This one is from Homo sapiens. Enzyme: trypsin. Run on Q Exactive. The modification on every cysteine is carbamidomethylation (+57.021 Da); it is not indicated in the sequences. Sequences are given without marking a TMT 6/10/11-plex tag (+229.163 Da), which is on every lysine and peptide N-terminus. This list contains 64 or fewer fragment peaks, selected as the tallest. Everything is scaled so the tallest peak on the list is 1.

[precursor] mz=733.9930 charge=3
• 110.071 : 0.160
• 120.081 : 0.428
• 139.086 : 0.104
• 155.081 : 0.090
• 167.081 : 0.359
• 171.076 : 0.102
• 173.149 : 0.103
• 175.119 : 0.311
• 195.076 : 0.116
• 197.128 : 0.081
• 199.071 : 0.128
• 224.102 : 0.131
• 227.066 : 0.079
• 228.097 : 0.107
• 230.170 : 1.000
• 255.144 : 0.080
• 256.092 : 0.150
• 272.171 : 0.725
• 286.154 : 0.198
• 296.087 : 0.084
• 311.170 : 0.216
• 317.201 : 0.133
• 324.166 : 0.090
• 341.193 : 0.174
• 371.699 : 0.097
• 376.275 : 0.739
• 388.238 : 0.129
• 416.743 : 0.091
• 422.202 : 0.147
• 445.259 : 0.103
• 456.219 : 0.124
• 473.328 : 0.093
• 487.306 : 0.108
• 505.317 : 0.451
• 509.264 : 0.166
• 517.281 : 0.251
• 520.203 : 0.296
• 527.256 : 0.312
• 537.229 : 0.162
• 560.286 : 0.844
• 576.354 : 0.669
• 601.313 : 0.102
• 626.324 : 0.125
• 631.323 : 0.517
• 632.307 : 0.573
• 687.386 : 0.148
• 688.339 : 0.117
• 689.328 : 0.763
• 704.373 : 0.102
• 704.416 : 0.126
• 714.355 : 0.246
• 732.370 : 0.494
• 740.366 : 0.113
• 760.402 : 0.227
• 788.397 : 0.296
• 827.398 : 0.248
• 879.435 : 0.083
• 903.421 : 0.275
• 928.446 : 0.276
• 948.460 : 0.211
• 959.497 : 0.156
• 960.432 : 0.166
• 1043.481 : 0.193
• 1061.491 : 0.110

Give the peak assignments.
y1 376.28
y2 505.32
y3 576.35
y4 704.42
b1 317.20
b2 445.26
b3 560.29
b4 631.32
b5 732.37
b6 879.44
y2-H2O 487.31
y4-NH3 687.39
y7-H3PO4 959.50
b5-H2O 714.36
b7-H3PO4 948.46
a5 704.37
imm(F) 120.08
cleaved tag 230.17

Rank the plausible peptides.
SQDATFS[Phospho]PGS[Phospho]EQAEK
Match confidence: 99%
Lower-ranked matches: -

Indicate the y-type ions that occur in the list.
y1, y2, y3 and y4.